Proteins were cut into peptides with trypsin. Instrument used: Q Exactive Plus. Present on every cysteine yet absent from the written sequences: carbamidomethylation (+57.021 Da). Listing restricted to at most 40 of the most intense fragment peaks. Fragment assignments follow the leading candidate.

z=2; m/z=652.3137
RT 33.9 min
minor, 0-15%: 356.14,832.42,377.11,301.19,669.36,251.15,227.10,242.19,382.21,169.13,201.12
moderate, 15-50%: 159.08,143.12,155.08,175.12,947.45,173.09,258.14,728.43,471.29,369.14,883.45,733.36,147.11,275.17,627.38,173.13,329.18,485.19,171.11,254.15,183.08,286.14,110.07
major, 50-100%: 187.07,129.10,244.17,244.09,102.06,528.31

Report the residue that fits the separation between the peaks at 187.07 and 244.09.
They sit 57.02 apart, and that matches glycine (G) (residue mass 57.02).

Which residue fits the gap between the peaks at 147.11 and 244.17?
A residue mass of 97.05, that of proline (P), matches the observed gap of 97.06.

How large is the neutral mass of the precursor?
1302.613 Da, calculated as (m/z − 1.00728) × 2.

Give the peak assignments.
102.06,E immonium
129.10,y1-H2O
147.11,y1
159.08,a2
187.07,b2
244.09,b3
244.17,y2
286.14,internal GLD
377.11,internal DM[+15.9949]N
471.29,y4
669.36,y6-CH4SO
733.36,y6
832.42,y7
883.45,y8-CH4SO
947.45,y8

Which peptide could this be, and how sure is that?
GEGLDVDM[+15.9949]NLPK [99%]

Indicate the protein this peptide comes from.
AHNAK nucleoprotein (AHNAK, A0A8C0MJ24), residues 1133 to 1144 (other genes whose proteins hold it: 2).

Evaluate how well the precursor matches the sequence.
Theoretical m/z 652.3136; mass error +0.2 ppm.